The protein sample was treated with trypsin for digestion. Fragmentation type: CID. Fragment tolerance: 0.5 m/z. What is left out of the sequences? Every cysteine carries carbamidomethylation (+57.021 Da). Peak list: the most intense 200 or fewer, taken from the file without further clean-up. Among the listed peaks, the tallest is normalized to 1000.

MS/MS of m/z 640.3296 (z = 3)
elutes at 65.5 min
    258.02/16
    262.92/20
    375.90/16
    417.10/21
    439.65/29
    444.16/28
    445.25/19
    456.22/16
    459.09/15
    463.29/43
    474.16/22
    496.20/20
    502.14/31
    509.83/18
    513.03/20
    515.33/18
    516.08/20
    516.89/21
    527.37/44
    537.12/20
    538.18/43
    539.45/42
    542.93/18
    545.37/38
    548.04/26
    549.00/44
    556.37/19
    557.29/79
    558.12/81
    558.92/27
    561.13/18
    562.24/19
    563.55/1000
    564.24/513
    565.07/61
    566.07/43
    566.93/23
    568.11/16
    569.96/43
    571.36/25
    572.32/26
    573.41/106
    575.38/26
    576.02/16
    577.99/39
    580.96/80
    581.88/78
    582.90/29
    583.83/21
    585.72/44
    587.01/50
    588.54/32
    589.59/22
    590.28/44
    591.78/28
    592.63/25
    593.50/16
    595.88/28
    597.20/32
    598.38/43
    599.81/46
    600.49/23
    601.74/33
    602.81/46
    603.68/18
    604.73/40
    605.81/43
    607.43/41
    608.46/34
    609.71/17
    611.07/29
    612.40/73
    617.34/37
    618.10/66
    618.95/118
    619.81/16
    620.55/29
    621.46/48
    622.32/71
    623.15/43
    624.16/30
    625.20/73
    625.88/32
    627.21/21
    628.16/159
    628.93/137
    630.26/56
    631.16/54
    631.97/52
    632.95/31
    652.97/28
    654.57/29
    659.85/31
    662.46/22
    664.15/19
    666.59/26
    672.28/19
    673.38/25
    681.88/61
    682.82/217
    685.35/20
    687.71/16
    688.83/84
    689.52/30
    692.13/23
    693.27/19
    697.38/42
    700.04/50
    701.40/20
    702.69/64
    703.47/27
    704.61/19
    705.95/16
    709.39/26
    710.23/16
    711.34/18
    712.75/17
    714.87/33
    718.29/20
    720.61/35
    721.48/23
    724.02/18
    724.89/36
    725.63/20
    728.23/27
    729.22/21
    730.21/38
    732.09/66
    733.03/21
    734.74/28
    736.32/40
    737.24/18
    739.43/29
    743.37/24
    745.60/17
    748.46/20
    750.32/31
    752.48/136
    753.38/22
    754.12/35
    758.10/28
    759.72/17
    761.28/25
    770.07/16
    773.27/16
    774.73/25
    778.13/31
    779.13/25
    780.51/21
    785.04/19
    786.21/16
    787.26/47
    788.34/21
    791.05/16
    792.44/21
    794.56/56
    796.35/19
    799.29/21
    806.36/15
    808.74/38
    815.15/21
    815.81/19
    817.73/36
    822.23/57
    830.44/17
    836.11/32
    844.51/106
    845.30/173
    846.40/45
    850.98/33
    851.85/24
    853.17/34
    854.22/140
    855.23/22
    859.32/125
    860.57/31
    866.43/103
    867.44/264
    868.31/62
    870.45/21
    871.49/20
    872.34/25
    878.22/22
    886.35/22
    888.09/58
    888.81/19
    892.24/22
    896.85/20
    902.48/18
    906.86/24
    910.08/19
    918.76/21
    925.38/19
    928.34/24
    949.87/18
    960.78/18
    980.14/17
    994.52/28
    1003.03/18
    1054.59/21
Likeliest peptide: DLVSLHEAQPDRLPDGR selected as M+1
Confidence: medium, 65%
Other candidates: DLVSLHEAQ[Deamidated]PDRLPDGR [very low, 15%]
A deamidated peptide is hard to tell from a heavier isotope of the unmodified one.
Ion assignments, taking the likeliest candidate: 752.48: y13++; 845.30: y15++; 564.24: y15+++; 558.12: y15-H2O+++